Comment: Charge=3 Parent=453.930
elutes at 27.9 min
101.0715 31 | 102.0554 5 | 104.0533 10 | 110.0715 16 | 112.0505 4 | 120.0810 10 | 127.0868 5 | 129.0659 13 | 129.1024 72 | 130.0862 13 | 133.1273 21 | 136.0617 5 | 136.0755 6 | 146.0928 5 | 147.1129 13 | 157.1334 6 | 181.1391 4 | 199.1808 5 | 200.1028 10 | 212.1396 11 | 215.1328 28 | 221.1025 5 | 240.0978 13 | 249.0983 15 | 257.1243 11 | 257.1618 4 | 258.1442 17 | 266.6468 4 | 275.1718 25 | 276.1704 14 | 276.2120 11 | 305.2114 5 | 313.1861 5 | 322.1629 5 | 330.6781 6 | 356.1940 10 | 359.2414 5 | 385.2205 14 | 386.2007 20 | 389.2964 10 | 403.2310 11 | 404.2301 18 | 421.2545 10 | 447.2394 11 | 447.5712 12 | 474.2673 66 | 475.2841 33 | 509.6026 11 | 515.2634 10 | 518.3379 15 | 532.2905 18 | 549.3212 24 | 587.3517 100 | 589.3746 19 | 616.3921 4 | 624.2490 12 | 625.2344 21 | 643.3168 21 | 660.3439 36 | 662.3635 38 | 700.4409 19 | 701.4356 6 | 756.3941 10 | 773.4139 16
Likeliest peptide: KFQQQILAQQK 0.99
Calculated monoisotopic mass: 1358.7670 Da
Intensity explained: 55%
Bonds covered: 9 of 10
Protein: Serine/threonine-protein kinase TAO3 (TAOK3, Q9H2K8)
Organism: Homo sapiens
Assignments:
| m/z | ion |
|---|---|
| 101.0715 | imm Q |
| 120.0810 | imm F |
| 129.1024 | y1-H2O |
| 130.0862 | y1-NH3 |
| 147.1129 | y1 |
| 200.1028 | internal-AQ |
| 257.1243 | internal-QQ |
| 257.1618 | y2-H2O |
| 258.1442 | y2-NH3 |
| 266.6468 | b4(2+) |
| 275.1718 | y2 |
| 276.1704 | b2 |
| 313.1861 | internal-LAQ |
| 322.1629 | b5-NH3(2+) |
| 330.6781 | b5(2+) |
| 385.2205 | y3-H2O |
| 386.2007 | y3-NH3 |
| 403.2310 | y3 |
| 404.2301 | b3 |
| 474.2673 | y4 |
| 515.2634 | b4-NH3 |
| 532.2905 | b4 |
| 587.3517 | y5 |
| 643.3168 | b5-NH3 |
| 660.3439 | b5 |
| 700.4409 | y6 |

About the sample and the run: Biological source: Homo sapiens. Sample conditions: extract: whole proteome; method: triplex SILAC (light/medium/heavy), basic reversed-phase fractionation, Q Exactive; silac mix: light lenalidomide 1 uM, medium lenalidomide 10 uM, heavy DMSO; fraction: 04. Digest: trypsin. The method of fragmentation was HCD.